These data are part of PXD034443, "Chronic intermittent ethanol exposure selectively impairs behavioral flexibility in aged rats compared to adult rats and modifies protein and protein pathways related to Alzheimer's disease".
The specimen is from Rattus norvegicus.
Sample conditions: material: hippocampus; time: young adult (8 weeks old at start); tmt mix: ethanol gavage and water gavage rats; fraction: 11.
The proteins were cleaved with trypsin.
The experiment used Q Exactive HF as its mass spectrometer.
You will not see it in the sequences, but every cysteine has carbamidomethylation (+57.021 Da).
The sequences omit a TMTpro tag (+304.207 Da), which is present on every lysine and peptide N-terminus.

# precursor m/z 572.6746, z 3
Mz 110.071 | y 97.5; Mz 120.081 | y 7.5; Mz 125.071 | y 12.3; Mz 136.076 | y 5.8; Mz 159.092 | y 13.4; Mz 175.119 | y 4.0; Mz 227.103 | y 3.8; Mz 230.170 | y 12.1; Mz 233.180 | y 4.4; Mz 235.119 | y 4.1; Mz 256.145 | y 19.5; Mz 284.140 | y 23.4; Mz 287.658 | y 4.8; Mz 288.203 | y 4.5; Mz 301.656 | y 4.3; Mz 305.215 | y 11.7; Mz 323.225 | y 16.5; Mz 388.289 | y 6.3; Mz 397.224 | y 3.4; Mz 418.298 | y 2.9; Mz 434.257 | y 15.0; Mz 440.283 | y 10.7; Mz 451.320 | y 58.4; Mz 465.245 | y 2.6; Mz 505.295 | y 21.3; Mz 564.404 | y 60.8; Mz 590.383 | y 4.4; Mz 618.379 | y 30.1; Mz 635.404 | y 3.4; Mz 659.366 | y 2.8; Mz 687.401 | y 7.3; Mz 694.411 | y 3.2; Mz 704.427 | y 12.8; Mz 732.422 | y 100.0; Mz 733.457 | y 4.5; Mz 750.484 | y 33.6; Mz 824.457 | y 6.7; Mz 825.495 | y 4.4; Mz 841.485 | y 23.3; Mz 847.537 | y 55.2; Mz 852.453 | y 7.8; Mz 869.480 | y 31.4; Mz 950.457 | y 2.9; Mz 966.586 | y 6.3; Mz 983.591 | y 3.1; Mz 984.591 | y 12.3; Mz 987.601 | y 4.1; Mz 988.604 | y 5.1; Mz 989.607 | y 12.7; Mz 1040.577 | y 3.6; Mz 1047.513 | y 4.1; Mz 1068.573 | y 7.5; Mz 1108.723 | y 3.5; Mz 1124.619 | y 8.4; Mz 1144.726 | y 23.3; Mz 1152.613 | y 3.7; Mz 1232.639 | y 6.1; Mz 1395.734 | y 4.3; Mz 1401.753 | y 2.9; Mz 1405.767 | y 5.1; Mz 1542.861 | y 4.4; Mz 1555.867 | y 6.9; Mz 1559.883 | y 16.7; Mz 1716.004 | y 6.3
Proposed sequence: EALNHPWLK (very high)
Chemical formula: C68[13C]14H128N16[15N]4O19
Mass error: +0.2 ppm
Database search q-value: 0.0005
Species: Rattus norvegicus
Specificity: one end was not made by the enzyme
Order taken from the database: none
What each peak is: 732.422 = b4+ | 110.071 = imm H | 564.404 = y2+ | 451.320 = y1+ | 847.537 = y4+ | 750.484 = y3+ | 869.480 = b5+ | 618.379 = b3+ | 284.140 = internal PW | 841.485 = a5+ | 505.295 = b2+ | 256.145 = internal PW-CO | 434.257 = b1+ | 159.092 = imm W | 704.427 = a4+ | 984.591 = y5+ | 305.215 = whole tag | 1124.619 = a7+ | 852.453 = b5-NH3+ | 1716.004 = parent+ | 733.457 = y3-NH3+ | 590.383 = a3+ | 235.119 = internal HP | 1152.613 = b7+ | 397.224 = internal PWL